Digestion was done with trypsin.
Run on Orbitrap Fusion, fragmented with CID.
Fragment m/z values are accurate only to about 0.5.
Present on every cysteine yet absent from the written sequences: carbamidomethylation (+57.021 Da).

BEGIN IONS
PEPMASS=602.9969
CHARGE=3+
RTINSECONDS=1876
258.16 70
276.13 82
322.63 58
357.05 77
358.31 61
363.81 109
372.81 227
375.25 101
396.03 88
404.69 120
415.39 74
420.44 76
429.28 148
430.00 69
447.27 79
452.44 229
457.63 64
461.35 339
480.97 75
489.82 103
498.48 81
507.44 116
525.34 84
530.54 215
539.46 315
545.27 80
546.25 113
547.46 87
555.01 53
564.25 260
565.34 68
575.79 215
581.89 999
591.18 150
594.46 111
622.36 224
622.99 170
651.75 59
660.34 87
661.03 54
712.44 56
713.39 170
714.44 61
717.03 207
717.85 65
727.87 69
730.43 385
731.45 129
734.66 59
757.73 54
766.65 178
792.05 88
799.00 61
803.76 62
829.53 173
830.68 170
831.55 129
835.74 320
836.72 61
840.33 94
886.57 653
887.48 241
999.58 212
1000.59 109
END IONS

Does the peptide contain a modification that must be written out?
Yes. What should be reported: oxidation on M7.

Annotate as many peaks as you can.
y_2+ at 276.13; y_3+ at 375.25; y_5+ at 545.27; y_7+ at 730.43; y_8+ at 829.53; y_8++ at 415.39; y_9+ at 886.57; y_10+ at 999.58; y_12++ at 622.36; y_14++ at 727.87; y_15++ at 792.05; y_16++ at 835.74; b_5+ at 564.25; b_7++ at 404.69; b_8++ at 461.35; b_9++ at 489.82; b_10++ at 539.46; b_13++ at 660.34; b_14++ at 717.03; b_15++ at 766.65; y_2-H2O+ at 258.16; y_3-NH3+ at 358.31; y_7-H2O+ at 712.44; y_7-NH3+ at 713.39; b_5-H2O+ at 546.25; b_8-H2O++ at 452.44; b_10-H2O++ at 530.54; b_11-H2O++ at 594.46; b_5+ isotope at 565.34; y_7-NH3+ isotope at 714.44; y_7+ isotope at 731.45; y_9+ isotope at 887.48; y_10+ isotope at 1000.59

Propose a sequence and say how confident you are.
#1 HSKPNPM(ox)LGVQGGIVEK [0.99]